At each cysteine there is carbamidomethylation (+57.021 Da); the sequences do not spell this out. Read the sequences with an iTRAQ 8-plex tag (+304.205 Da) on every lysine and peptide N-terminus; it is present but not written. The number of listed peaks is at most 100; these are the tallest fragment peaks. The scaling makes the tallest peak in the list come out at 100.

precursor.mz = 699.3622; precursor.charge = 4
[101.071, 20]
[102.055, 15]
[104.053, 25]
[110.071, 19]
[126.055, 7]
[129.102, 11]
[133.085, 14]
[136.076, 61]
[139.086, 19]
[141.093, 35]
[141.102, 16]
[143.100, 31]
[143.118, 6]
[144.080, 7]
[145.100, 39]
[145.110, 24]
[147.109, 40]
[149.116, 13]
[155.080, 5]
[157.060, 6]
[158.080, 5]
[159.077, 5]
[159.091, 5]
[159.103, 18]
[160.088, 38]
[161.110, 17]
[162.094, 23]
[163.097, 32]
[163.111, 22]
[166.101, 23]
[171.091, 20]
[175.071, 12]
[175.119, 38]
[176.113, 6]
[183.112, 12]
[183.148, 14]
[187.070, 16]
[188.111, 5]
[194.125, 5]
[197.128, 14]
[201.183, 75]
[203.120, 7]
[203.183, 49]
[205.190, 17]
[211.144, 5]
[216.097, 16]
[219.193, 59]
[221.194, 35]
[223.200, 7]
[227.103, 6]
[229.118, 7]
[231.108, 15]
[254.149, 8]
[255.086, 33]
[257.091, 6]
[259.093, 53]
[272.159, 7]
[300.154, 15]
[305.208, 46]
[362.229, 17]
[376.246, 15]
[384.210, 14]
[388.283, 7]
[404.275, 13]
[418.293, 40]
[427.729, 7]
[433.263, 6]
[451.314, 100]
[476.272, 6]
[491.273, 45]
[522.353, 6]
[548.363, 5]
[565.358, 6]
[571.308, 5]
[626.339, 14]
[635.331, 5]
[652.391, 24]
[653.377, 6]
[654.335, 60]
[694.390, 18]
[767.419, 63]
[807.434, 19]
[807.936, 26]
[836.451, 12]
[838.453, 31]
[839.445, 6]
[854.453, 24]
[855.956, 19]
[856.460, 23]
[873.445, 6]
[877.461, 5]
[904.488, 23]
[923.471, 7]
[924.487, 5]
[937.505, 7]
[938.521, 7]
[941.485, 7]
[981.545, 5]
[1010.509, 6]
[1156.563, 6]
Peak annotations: 451.314 y1, 565.358 y2, 652.391 y3, 384.210 y4^2+, 838.453 y5, 937.505 y6, 362.229 b1, 491.273 b2, 654.335 b3, 767.419 b4, 854.453 b5, 941.485 b6, 1156.563 b8, 836.451 b5-H2O, 923.471 b6-H2O, 1010.509 b7-H2O, 626.339 a3, 254.149 internal ALS-H2O, 272.159 internal ALS, 300.154 internal LDA, 101.071 imm(Q), 102.055 imm(E), 104.053 imm(M), 136.076 imm(Y), 305.208 intact tag
Top hit: GEYLSSSQLDALSAMVADSNK
Chance of being right: 0.99
Next best: n/a
Calculated mass: 2793.4316 Da
Mass error: -4.3 ppm
Intensity explained: 33%
Cleavages seen: 13 of 20
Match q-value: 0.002
Observed mass: 2793.420 Da

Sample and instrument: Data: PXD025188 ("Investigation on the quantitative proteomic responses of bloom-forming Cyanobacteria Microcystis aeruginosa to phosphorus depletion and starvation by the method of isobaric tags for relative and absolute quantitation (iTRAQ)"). The sample material stems from Microcystis aeruginosa. Sample conditions: strain: FACHB-905; material: cells; medium: BG-11 with varied phosphorus; time: 7 days; mixed conditions: phosphorus 5.4 mg/L (2 replicates), 0.054 mg/L (3 replicates), 0 mg/L (3 replicates); fraction: SCX fraction 7. The protease used was trypsin. The instrument in this experiment was Q Exactive HF; ions were fragmented by HCD.